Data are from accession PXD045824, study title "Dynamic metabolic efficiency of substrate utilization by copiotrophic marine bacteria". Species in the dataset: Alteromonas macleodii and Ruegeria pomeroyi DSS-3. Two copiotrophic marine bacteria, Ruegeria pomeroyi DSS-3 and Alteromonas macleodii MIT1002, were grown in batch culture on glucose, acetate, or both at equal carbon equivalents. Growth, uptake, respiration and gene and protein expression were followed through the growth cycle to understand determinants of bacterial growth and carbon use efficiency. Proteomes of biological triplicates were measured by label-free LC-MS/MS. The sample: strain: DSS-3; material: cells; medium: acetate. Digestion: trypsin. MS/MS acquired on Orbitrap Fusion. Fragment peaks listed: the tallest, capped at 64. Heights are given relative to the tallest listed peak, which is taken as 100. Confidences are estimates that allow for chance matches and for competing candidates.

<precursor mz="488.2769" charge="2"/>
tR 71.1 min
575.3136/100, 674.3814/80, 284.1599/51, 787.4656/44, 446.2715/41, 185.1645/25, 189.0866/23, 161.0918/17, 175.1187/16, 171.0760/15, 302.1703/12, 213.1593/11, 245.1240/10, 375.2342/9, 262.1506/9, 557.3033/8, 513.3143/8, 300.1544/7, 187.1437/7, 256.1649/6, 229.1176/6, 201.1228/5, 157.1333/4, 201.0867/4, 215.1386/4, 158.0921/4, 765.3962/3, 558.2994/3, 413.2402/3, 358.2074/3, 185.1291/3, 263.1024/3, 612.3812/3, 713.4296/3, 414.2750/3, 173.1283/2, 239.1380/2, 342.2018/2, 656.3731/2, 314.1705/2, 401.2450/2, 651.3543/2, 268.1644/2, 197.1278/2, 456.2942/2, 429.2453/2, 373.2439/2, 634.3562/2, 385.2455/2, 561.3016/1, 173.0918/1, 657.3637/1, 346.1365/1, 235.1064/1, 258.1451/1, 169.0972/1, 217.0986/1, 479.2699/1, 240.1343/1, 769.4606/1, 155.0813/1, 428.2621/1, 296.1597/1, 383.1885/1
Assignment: STLVEAISR
Confidence: secure
PTMs: none | Calculated monoisotopic mass: 974.5397 Da | Matched intensity: 90% | Residues whose order the peaks leave open: S1-T2
Labelled peaks:
internal AI-CO 157.1333
y1-NH3 158.0921
a2 161.0918
b2-H2O 171.0760
internal EA-CO 173.0918
internal IS-CO 173.1283
y1 175.1187
internal AI 185.1291
internal LV-CO 185.1645
internal TL-CO 187.1437
b2 189.0866
internal TL-H2O 197.1278
internal EA 201.0867
internal IS 201.1228
internal LV 213.1593
internal TL 215.1386
internal VE 229.1176
y2-NH3 245.1240
y2 262.1506
b3-H2O 284.1599
internal EAI-H2O 296.1597
internal VEA 300.1544
b3 302.1703
internal EAI 314.1705
internal LVE 342.2018
y3-NH3 358.2074
y3 375.2342
internal LVEA 413.2402
y4-H2O 428.2621
y4-NH3 429.2453
y4 446.2715
parent-H2O++ 479.2699
y5-H2O 557.3033
y5 575.3136
y6-H2O 656.3731
y6 674.3814
y7-H2O 769.4606
y7 787.4656
Apparently also in the isolation window: FDTVGPLAR, charge 2, m/z 488.26; its peaks: b2 263.1024, y4 456.2942, y5 513.3143, y6 612.3812, y7 713.4296